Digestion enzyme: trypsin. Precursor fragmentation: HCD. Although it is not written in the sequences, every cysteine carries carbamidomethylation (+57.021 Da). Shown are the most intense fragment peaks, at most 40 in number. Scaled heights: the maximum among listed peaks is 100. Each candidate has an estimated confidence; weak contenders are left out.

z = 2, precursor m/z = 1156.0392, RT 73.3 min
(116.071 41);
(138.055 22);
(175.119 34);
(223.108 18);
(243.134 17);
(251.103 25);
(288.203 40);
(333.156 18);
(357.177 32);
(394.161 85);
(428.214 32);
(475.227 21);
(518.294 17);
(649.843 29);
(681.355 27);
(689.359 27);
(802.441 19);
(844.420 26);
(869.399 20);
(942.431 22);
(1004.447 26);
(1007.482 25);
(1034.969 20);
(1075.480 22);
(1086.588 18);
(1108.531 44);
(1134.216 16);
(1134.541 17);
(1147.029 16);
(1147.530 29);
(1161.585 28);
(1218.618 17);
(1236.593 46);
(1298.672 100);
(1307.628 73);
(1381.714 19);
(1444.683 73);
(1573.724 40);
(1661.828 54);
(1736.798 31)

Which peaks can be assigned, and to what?
y1 +R (175.119), y2 +I (288.203), y4 +TE (518.294), y5 +Y (681.355), y6 +Y (844.420), y7 +Y (1007.482), y8 +T (1108.531), y9 +Q (1236.593), y10 +A (1307.628), y11 +H (1444.683), y12 +E (1573.724), y13 +Y (1736.798), y14^2+ +F (942.431), y16^2+ +NA (1034.969), b2 +LE (243.134), b3 +N (357.177), b4 +A (428.214), b8 (1004.447), b9 +A (1075.480), p-H2O^2+ (1147.029), p-NH3^2+ (1147.530), NAF internal (333.156), YTE internal (394.161)

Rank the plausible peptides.
LENAFYEHAQTYYYTEIR - 99%

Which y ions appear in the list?
y1, y2, y4, y5, y6, y7, y8, y9, y10, y11, y12, y13, y14 and y16.

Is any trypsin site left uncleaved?
Zero.